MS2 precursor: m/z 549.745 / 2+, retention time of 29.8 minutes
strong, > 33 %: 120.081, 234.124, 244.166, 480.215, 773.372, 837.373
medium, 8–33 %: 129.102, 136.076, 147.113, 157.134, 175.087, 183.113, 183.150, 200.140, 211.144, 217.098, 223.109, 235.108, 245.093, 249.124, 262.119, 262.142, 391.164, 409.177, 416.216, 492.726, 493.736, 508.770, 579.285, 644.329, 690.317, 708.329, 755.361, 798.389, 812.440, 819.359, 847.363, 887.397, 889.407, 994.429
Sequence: NFEEVAM(ox)DK, very high, 99%
Monoisotopic mass: 1097.4699 Da; Matched intensity: 64%; Stretches of unproven order: none
Annotated peaks: [(120.081, "imm(F)"), (129.102, "y1-H2O"), (147.113, "y1"), (234.124, "a2"), (245.093, "b2-NH3"), (262.119, "b2"), (262.142, "y2"), (391.164, "b3"), (409.177, "y3"), (416.216, "y4-CH4SO"), (480.215, "y4"), (492.726, "y8++"), (579.285, "y5"), (644.329, "y6-CH4SO"), (690.317, "b6"), (708.329, "y6"), (773.372, "y7-CH4SO"), (819.359, "y7-H2O"), (837.373, "y7")]

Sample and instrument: enzyme=trypsin. The instrument in this experiment was Orbitrap Fusion Lumos.